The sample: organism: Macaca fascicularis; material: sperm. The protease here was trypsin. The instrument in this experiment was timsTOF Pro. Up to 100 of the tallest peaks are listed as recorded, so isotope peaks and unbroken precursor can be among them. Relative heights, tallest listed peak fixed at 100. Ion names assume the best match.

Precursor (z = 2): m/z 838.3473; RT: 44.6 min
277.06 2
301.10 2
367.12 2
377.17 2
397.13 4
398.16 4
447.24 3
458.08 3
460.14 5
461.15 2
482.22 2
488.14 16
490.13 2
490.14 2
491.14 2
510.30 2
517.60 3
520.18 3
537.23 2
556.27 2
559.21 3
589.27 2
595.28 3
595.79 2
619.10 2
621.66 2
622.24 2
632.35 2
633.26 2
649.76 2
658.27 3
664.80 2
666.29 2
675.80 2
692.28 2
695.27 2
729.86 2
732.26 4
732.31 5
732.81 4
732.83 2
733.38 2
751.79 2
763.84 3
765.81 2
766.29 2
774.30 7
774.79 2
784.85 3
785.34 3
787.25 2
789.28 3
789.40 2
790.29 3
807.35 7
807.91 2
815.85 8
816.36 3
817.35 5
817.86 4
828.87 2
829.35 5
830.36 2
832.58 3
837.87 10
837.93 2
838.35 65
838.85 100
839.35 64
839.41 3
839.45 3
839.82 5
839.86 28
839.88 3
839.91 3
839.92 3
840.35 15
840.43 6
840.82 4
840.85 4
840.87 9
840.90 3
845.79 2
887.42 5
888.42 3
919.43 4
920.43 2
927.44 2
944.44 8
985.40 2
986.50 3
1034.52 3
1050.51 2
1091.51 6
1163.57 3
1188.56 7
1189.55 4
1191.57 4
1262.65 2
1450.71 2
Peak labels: 460.14 (a4); 461.15 (a4 13C); 488.14 (b4); 520.18 (int(DC[Carbamidomethyl]PF)); 666.29 (y11-NH3^2); 732.26 (b6); 732.31 (y12^2); 732.81 (y12^2 13C); 789.28 (b7); 829.35 (prec-H2O^2); 838.35 (prec^2); 838.85 (prec^2 13C); 839.35 (prec^2 13C2); 887.42 (y7); 888.42 (y7 13C); 944.44 (y8); 985.40 (b9); 1091.51 (y9); 1188.56 (y10)
Ranked matches:
1. PDDC[Carbamidomethyl]PFGPVEDYHK | confident
Mods: carbamidomethylation on C4; Share of listed intensity explained: 52%; Cleavages seen: 6 of 13; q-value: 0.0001; Precursor neutral mass: 1674.680 Da; Specificity: one end was not made by the enzyme